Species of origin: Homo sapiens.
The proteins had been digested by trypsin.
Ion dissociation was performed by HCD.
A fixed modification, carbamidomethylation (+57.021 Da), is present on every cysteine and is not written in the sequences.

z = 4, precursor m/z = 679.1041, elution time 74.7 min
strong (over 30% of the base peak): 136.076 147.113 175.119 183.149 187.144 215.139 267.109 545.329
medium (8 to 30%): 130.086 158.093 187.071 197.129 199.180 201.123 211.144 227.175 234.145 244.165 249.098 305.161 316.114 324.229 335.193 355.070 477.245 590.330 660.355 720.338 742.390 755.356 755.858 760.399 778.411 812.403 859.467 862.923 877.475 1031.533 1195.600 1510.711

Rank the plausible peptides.
EHPILSTVITIADEYDDKQPLTSK
Assignment confidence: 0.99
Close rivals: none in contention

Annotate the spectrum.
130.086 y1-NH3; 136.076 imm(Y); 147.113 y1; 183.149 internal PI-CO; 187.071 internal AD; 187.144 internal IT-CO; 197.129 internal IT-H2O; 199.180 internal IL-CO; 201.123 internal LS; 211.144 internal PI; 215.139 internal IT; 227.175 internal IL; 234.145 y2; 249.098 b2-H2O; 267.109 b2; 316.114 internal ADE; 324.229 internal PIL; 335.193 y3; 477.245 b4; 545.329 y5; 590.330 b5; 755.356 y13++; 755.858 y13++ isotope; 760.399 b14++; 778.411 b7; 859.467 b8-H2O; 877.475 b8; 1031.533 y9